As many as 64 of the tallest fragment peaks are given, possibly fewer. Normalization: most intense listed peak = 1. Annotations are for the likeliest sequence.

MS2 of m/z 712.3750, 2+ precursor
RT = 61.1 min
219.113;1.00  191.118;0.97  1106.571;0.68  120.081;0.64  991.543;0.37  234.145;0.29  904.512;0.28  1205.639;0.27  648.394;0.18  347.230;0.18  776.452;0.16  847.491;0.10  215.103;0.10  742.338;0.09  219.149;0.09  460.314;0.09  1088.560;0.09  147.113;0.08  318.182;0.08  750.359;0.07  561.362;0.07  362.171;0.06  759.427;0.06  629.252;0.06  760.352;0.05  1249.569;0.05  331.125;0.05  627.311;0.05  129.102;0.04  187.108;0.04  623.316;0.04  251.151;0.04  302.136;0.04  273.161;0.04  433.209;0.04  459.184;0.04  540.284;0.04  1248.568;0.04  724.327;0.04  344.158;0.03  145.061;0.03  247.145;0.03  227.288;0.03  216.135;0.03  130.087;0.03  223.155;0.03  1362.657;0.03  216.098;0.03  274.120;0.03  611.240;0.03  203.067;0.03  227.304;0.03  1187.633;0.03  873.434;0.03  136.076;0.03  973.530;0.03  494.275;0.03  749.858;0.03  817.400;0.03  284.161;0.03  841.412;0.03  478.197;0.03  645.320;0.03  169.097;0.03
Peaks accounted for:
  147.113 y1
  234.145 y2
  347.230 y3
  460.314 y4
  561.362 y5
  648.394 y6
  776.452 y7
  847.491 y8
  904.512 y9
  991.543 y10
  1106.571 y11
  1205.639 y12
  219.113 b2
  318.182 b3
  433.209 b4
  129.102 y1-H2O
  130.087 y1-NH3
  216.135 y2-H2O
  759.427 y7-NH3
  973.530 y10-H2O
  1088.560 y11-H2O
  1187.633 y12-H2O
  191.118 a2
  145.061 internal SG
  187.108 internal VD-CO
  203.067 internal DS
  215.103 internal VD
  216.098 internal QS
  219.149 internal FV-CO
  247.145 internal FV
  302.136 internal VDS
  331.125 internal DSGA
  344.158 internal SGAQ
  362.171 internal FVD
  120.081 immonium F
Possible peptides: {"AFVDSGAQSTIISK": "99%"}
Share of listed intensity explained: 85% | Bonds covered: 12 of 13 | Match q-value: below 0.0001

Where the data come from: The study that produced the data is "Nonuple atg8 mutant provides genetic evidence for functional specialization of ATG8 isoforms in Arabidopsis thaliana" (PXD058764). The sample was obtained from Arabidopsis thaliana. Experimental condition: strain: Col-0; material: seedlings, 7-day-old; extract: streptavidin pull-down of biotinylated proteins, on-bead trypsin digest. Protease: trypsin. The instrument was Orbitrap Exploris 480, and the fragmentation method was HCD.